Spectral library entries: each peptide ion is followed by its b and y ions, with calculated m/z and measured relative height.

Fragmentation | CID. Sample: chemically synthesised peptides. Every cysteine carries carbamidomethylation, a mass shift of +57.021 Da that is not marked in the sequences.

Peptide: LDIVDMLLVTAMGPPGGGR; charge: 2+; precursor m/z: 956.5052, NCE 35
342.2024 17 b3
346.1833 3 y4
441.2708 34 b4
443.2361 4 y5
450.7214 2 y10++
500.2556 2 y11++
540.2889 100 y6
556.2977 4 b5
597.3104 54 y7
613.3397 2 y13++
678.8600 7 y14++
687.3382 5 b6
728.3508 30 y8
736.3734 2 y15++
785.9077 5 y16++
799.3879 23 y9
800.4222 12 b7
842.4496 4 y17++
899.9631 15 y18++
900.4356 37 y10
913.5063 31 b8
999.5040 10 y11
1012.5747 12 b9
1112.5881 6 y12
1113.6224 9 b10
1184.6595 14 b11
1315.7000 25 b12
1356.7126 2 y14
1372.7214 66 b13
1469.7743 2 b14
1471.7396 3 y15
1623.8485 2 b16
1680.8699 1 b17
1737.8914 4 b18

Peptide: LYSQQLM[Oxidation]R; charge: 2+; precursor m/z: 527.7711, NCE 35
175.1190 3 y1
277.1547 22 b2
322.1544 8 y2
364.1867 11 b3
389.6974 17 y6++
435.2384 17 y3
471.2291 39 y7++
492.2453 6 b4
563.2970 28 y4
620.3038 6 b5
691.3556 17 y5
778.3876 100 y6
880.4233 6 b7
941.4509 3 y7

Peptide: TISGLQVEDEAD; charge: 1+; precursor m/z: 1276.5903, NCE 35
472.2766 4 b5
578.1940 4 y5
600.3351 11 b6
677.2625 7 y6
699.4036 29 b7
805.3210 23 y7
828.4462 21 b8
918.4051 4 y8
943.4731 41 b9
975.4266 11 y9
1062.4586 80 y10
1072.5157 82 b10
1143.5529 100 b11

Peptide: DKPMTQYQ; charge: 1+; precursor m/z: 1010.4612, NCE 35
310.1397 2 y2
438.1983 2 y3
472.2224 1 b4
539.2460 5 y4
573.2701 5 b5
701.3287 14 b6
767.3392 100 y6
864.3920 43 b7
895.4342 27 y7

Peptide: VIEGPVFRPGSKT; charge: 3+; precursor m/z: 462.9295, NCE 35
213.1598 13 b2
342.2024 2 b3
494.7823 4 y9++
523.2931 27 y10++
587.8144 100 y11++
644.3564 4 y12++
645.3679 6 y6

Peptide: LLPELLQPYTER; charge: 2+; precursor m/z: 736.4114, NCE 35
453.2708 2 b4
566.3548 3 b5
623.3273 100 y10++
665.3253 22 y5
679.4389 10 b6
793.3839 12 y6
807.4974 12 b7
906.4680 6 y7
1019.5520 2 y8
1245.6473 3 y10

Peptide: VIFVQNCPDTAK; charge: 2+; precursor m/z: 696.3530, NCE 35
213.1598 5 b2
218.1499 2 y2
319.1976 5 y3
346.1576 2 y6++
360.2282 20 b3
403.1791 1 y7++
434.2245 3 y4
459.2966 12 b4
467.2084 8 y8++
516.7426 4 y9++
531.2773 37 y5
587.3552 13 b5
590.2768 100 y10++
646.8188 10 y11++
691.3079 3 y6
701.3981 1 b6
805.3509 43 y7
861.4287 15 b7
933.4095 47 y8
958.4815 2 b8
1032.4779 27 y9
1073.5084 3 b9
1174.5562 5 b10
1179.5463 28 y10
1245.5933 8 b11

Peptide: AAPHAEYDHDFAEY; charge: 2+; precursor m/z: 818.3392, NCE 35
377.1932 3 b4
382.1609 2 y3
428.1852 2 b8++
448.2303 3 b5
496.7147 2 b9++
529.2293 2 y4
530.2064 2 y8++
554.2281 6 b10++
577.2729 5 b6
627.7623 14 b11++
630.2462 2 y10++
644.2562 6 y5
663.2809 36 b12++
698.7756 3 y11++
727.8022 100 b13++
740.3362 6 b7
747.3021 61 y12++
781.3151 5 y6
782.8206 9 y13++
855.3632 3 b8
896.3421 4 y7
992.4221 4 b9
1059.4054 4 y8
1107.4490 6 b10
1188.4480 4 y9
1254.5175 5 b11
1259.4851 6 y10
1325.5546 7 b12
1396.5441 3 y11
1493.5968 2 y12

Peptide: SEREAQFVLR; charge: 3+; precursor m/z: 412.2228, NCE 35
175.1190 5 y1
194.1394 3 y3++
217.0819 8 b2
251.6164 1 b4++
267.6736 18 y4++
287.1350 10 b5++
288.2030 38 y2
331.7029 6 y5++
351.1643 51 b6++
367.2214 4 y6++
373.1830 8 b3
387.2714 58 y3
424.6985 17 b7++
431.7427 2 y7++
474.2327 12 b8++
502.2256 10 b4
509.7932 26 y8++
530.7747 3 b9++
534.3398 100 y4
573.2627 13 b5
574.3146 8 y9++
662.3984 6 y5
701.3213 15 b6
848.3897 4 b7

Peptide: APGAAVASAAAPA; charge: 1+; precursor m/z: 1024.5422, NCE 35
368.1928 1 b5
467.2613 7 b6
538.2984 3 b7
625.3304 3 b8
696.3675 9 b9
767.4046 27 b10
838.4418 100 b11
935.4945 2 b12

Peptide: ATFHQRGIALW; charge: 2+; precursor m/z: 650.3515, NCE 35
205.0972 5 y1
318.1812 9 y2
389.2183 5 y3
399.7039 3 b7++
456.2459 18 b8++
457.2194 3 b4
490.7749 11 y8++
491.7645 85 b9++
548.3065 100 b10++
564.3091 8 y9++
585.2780 4 b5
614.8329 2 y10++
715.4250 6 y6
741.3791 4 b6
798.4006 2 b7
843.4835 12 y7
911.4846 16 b8
980.5425 4 y8
982.5217 16 b9
1095.6058 6 b10

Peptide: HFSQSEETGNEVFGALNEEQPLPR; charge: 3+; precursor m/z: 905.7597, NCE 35
272.1717 9 y2
385.2558 2 y3
482.3085 57 y4
500.2252 2 b4
502.2094 2 b9++
548.2933 2 y9++
587.2573 1 b5
610.3671 20 y5
612.3226 3 y11++
623.7522 7 b11++
673.2864 8 b12++
685.8568 11 y12++
716.2998 5 b6
735.3910 2 y13++
739.4097 15 y6
746.8206 5 b13++
775.3313 6 b14++
799.9123 2 y14++
810.8499 23 b15++
845.3424 8 b7
856.9338 4 y15++
867.3919 34 b16++
868.4523 15 y7
885.4445 9 y16++
924.4134 3 b17++
935.9683 8 y17++
946.3901 8 b8
982.4952 26 y8
988.9347 24 b18++
1000.4896 2 y18++
1003.4116 3 b9
1053.4559 21 b19++
1095.5793 8 y9
1108.5270 29 y20++
1117.4545 100 b10
1166.0116 4 b21++
1166.6165 7 y10
1216.0723 3 y22++
1222.5537 70 b22++
1223.6378 36 y11
1246.4971 4 b11
1271.0801 2 b23++
1345.5656 10 b12
1370.7063 4 y12
1492.6339 6 b13
1549.6554 2 b14
1620.6925 3 b15
1733.7766 2 b16

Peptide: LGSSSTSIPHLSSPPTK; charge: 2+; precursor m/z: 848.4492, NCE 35
345.1768 2 b4
433.7402 1 y8++
442.2660 14 y4
482.2665 2 y9++
484.2458 1 b10++
529.2980 5 y5
533.2566 1 b6
538.8086 1 y10++
540.7878 1 b11++
584.3038 4 b12++
616.3301 15 y6
620.2886 4 b7
632.8484 2 y12++
676.3644 5 y13++
719.8804 3 y14++
729.4141 5 y7
733.3727 7 b8
763.3965 8 y15++
775.3965 4 b16++
791.9072 7 y16++
830.4254 41 b9
866.4730 3 y8
963.5258 100 y9
967.4843 4 b10
1076.6099 6 y10
1080.5684 10 b11
1163.6418 9 y11
1167.6005 5 b12
1254.6324 9 b13
1264.6896 5 y12
1351.6852 2 b14
1549.7856 1 b16

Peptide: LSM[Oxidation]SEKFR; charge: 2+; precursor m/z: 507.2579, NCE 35
175.1190 7 y1
201.1234 7 b2
322.1874 16 y2
333.6821 2 y5++
348.1588 2 b3
407.1998 73 y6++
420.2020 2 b7++
435.1908 3 b4
450.2823 100 y3
564.2334 5 b5
579.3250 11 y4
666.3569 43 y5
692.3284 2 b6
813.3923 16 y6
839.3968 9 b7
900.4244 4 y7